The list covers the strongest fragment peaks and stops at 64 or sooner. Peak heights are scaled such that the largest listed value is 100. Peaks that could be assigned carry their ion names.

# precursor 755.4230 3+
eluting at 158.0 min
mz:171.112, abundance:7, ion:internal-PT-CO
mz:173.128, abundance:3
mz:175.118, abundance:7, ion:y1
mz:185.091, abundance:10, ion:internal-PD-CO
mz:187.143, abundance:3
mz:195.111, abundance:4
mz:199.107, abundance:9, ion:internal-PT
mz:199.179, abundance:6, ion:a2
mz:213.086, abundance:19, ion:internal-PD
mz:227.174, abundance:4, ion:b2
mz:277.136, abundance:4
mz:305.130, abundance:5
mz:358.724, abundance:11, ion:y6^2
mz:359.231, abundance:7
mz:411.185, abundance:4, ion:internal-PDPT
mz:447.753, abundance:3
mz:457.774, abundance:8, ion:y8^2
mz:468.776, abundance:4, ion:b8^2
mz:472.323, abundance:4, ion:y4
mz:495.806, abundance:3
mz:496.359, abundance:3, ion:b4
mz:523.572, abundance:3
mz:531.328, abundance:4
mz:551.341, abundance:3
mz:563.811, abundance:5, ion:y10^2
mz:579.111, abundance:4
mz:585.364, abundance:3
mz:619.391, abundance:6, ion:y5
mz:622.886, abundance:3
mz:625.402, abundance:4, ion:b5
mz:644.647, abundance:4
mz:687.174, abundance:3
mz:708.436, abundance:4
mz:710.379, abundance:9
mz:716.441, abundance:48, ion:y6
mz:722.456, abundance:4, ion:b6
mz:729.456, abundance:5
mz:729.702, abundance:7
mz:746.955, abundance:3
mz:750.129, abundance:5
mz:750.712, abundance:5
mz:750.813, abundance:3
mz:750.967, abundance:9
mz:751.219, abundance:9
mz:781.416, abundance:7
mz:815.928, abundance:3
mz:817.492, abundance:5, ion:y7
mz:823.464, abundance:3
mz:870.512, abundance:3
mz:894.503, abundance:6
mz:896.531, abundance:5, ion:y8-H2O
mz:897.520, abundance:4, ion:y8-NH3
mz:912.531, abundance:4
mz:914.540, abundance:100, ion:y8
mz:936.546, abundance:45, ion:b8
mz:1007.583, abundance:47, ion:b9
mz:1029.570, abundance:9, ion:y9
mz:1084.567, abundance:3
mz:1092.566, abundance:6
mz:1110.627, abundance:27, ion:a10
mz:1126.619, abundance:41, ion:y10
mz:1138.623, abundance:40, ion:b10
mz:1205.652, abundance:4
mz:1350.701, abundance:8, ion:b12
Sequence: LLLREPVDAMPDPTPFLLAR [99%]
Modified residues: none
Calculated monoisotopic mass: 2263.2399 Da
Mass error: +3.2 ppm
Intensity explained: 76%
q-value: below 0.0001
Neutral mass: 2263.247 Da

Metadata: The study covers Macaca mulatta and Rattus norvegicus. Conditions of this sample: material: dorsolateral prefrontal cortex; time: 25.3 years of age; age group: aged; extract: heat-stable fraction, total lysate (unenriched). Digestion protease: trypsin. Data acquired on Q Exactive.